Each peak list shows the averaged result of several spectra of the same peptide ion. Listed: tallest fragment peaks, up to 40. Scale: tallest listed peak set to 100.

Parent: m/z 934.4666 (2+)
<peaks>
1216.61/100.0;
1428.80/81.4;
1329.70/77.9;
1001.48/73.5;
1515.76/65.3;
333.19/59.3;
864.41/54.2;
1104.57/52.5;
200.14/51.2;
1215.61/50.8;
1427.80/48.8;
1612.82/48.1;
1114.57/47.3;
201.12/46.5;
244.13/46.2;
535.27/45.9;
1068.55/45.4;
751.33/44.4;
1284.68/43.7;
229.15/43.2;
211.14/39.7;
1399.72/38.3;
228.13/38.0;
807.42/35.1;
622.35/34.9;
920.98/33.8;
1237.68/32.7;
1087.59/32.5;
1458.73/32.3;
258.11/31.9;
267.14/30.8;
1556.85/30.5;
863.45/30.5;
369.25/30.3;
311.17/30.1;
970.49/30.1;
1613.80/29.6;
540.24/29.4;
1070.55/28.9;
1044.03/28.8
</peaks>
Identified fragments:
y5	622.35
y9	1068.55
y10 +F	1215.61
b7	540.24
Assignment: AGGPAGELFSDIMNFTLK 60%; alternatively something unlisted 40%

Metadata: This sample is of Escherichia coli origin. MS/MS fragmentation: HCD.